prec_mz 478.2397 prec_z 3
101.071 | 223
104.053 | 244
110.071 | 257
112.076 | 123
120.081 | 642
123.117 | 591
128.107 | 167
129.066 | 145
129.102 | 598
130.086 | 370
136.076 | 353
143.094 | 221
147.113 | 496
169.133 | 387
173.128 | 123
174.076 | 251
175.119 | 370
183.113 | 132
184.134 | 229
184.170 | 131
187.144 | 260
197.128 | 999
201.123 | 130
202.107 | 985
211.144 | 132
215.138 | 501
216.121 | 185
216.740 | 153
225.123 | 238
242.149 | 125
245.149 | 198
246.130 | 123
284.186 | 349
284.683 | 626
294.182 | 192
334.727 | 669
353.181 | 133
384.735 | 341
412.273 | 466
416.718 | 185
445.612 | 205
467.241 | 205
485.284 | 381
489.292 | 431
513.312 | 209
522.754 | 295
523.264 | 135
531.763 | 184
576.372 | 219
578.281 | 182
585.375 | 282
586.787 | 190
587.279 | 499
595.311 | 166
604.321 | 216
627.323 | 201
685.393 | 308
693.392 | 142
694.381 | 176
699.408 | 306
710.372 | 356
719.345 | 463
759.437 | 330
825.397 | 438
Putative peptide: ELQETLDDWRK, secure, 99%
PTMs: none
Calculated monoisotopic mass: 1431.6994 Da
Intensity explained: 28%
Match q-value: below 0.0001
Order not shown by the fragments: E1-Q3, W9-R10
Peak identities: 129.102 -> y1-18, 215.138 -> a2, 587.279 -> y9-17(2+), 147.113 -> y1, 719.345 -> y5, 489.292 -> y3, 130.086 -> y1-17, 522.754 -> y8-18(2+), 225.123 -> b2-18, 101.071 -> immonium Q, 604.321 -> y4, 467.241 -> y7(2+), 245.149 -> y3(2+), 586.787 -> y9-18(2+), 416.718 -> y6(2+), 531.763 -> y8(2+), 353.181 -> b3-18

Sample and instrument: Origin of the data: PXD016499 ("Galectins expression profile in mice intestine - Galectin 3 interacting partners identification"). organism=Mus musculus. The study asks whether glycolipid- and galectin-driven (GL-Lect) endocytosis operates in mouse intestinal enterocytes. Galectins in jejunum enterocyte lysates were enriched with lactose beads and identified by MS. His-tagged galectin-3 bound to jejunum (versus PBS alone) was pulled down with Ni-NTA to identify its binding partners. Sample conditions: strain: C57BL/6; material: jejunum enterocytes. Digestion protease: trypsin. Fragmentation was carried out by HCD.